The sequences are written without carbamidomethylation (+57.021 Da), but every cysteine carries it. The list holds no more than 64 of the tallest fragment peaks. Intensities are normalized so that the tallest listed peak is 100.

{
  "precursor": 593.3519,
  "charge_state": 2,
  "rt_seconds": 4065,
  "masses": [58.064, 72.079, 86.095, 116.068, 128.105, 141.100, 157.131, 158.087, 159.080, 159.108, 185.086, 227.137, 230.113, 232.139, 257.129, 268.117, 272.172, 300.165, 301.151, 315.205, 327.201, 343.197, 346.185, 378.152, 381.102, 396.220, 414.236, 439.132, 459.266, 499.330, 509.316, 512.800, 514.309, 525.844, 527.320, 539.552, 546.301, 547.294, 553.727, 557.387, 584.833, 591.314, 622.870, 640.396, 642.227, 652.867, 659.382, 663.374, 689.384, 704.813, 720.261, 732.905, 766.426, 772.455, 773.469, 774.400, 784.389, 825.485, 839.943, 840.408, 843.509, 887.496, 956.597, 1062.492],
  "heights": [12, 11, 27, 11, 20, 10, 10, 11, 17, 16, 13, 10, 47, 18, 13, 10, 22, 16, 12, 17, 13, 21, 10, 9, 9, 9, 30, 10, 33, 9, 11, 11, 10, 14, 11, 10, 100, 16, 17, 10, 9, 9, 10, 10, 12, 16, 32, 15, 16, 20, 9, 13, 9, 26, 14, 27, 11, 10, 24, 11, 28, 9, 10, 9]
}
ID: SAALAILSLNGR (0.99)
Chemical formula: C51H92N16O16
Calculated monoisotopic mass: 1184.6877 Da
Precursor error: +1.3 ppm
Order not shown by the fragments: S1-A2, G11-R12
Peak identities: 232.139 y2 | 346.185 y3 | 459.266 y4 | 546.301 y5 | 659.382 y6 | 772.455 y7 | 843.509 y8 | 956.597 y9 | 514.309 y10²⁺ | 230.113 b3 | 343.197 b4 | 414.236 b5 | 527.320 b6 | 640.396 b7 | 825.485 y8-H2O | 396.220 b5-H2O | 509.316 b6-H2O | 315.205 a4 | 584.833 parent-NH3²⁺ | 327.201 internal AALA | 86.095 Imm-L/I

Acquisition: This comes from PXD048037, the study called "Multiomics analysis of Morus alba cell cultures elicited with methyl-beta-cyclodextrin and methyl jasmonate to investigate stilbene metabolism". Derived from Morus alba. Experimental condition: material: suspension culture cells; extract: total protein, phenol extraction, tryptic digest; treatment: control (unelicited); time: 72 h. Cleavage enzyme: trypsin. The mass spectrometer used was 6550 iFunnel Q-TOF LC/MS, with CID as the fragmentation method.